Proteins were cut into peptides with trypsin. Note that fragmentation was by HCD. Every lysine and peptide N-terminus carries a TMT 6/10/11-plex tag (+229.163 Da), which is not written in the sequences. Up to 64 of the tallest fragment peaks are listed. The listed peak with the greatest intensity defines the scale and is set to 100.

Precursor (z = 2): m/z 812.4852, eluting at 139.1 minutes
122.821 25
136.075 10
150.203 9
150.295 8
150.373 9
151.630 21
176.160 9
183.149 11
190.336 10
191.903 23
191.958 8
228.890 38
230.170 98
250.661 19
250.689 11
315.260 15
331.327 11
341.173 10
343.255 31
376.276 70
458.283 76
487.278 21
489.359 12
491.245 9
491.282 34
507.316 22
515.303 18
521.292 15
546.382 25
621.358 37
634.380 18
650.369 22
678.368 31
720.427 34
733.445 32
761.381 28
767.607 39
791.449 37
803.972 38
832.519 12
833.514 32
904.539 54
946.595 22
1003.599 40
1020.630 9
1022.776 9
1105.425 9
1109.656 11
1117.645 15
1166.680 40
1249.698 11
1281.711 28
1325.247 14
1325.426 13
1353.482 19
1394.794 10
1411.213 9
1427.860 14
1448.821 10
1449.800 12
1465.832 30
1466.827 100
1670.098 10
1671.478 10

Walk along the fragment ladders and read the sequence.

The 2+ precursor ion, m/z 812.4852, has neutral mass 1622.956 Da.

Here is the y series, read from the C-terminus and starting from water plus a proton (19.018):
y1 376.276: +357.258 = K(+229.16)
y2 507.316: +131.040 = M
y3 621.358: +114.042 = N
y4 720.427: +99.069 = V
y5 833.514: +113.087 = L/I
y6 946.595: +113.081 = L/I
y7 1109.656: +163.061 = Y
y8 1166.680: +57.024 = G
y9 1281.711: +115.031 = D
From the last y ion to the whole peptide (MH+): 342.25 = L/I with the terminal +229.16

b ions: N-terminus first, starting mass one proton (1.007):
b1 343.255: +342.248 = L/I with the terminal +229.16
b2 458.283: +115.028 = D
b3 515.303: +57.020 = G
b4 678.368: +163.065 = Y
b5 791.449: +113.081 = L/I
b6 904.539: +113.090 = L/I
b7 1003.599: +99.060 = V
b8 1117.645: +114.046 = N
Beyond the last b ion, up to the whole peptide (MH+, less water): 488.31 = a gap that may be K(+229.16) + M (this step gives no order)

With a calculated mass of 1622.947 Da, LDGYLLVNMK is the matched peptide. Note that the steps do not separate L from I.

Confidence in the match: 99%
Labelled peaks: {"y1": 376.276, "y2": 507.316, "y3": 621.358, "y4": 720.427, "y5": 833.514, "y6": 946.595, "y7": 1109.656, "y8": 1166.680, "y9": 1281.711, "b1": 343.255, "b2": 458.283, "b3": 515.303, "b4": 678.368, "b5": 791.449, "b6": 904.539, "b7": 1003.599, "b8": 1117.645, "a1": 315.260, "a4": 650.369, "precursor-NH3^2": 803.972, "Imm-Y": 136.075, "intact tag": 230.170}